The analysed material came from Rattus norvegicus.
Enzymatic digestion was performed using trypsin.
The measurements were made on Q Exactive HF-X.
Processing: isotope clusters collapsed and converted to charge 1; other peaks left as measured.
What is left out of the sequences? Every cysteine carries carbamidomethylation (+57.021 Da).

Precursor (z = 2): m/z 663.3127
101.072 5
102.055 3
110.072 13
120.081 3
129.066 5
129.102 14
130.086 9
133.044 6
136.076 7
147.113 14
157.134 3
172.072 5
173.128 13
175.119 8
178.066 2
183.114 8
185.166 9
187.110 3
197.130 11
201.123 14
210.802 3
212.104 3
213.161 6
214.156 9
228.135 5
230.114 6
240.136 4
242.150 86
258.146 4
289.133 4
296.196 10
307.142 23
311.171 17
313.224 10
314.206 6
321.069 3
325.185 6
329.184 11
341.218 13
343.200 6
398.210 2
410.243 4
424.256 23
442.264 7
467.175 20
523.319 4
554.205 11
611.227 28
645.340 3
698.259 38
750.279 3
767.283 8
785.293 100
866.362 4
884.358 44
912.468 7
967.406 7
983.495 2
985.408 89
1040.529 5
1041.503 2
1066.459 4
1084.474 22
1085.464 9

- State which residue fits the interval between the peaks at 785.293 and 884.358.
  Delta = 99.065; match: valine (V) (residue mass 99.068).

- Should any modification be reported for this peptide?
  No modification to report.

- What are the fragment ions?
  y1 +K = 147.11 | y2 +C = 307.14 | y3 +C = 467.18 | y4 +S = 554.21 | y5 +G = 611.23 | y6 +S = 698.26 | y7 +S = 785.29 | y8 +V = 884.36 | y9 +T = 985.41 | y10 +V = 1084.47 | b2 +GA = 129.07 | b3 +I = 242.15 | b4 +V = 341.22 | b5 +T = 442.26 | y1-H2O = 129.10 | y1-NH3 = 130.09 | y2-H2O = 289.13 | y7-H2O = 767.28 | y9-H2O = 967.41 | y10-H2O = 1066.46 | b5-H2O = 424.26 | b6-H2O = 523.32 | a2 = 101.07 | a3 = 214.16 | a4 = 313.22 | VT-CO internal = 173.13 | VT-H2O internal = 183.11 | IV-CO internal = 185.17 | VT internal = 201.12 | IV internal = 213.16 | IVT-H2O internal = 296.20 | IVT internal = 314.21 | CC internal = 321.07 | imm C(cam) = 133.04

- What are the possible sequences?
  GAIVTVSSGSCCK (firm)

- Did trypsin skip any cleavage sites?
  Missed cleavages: none.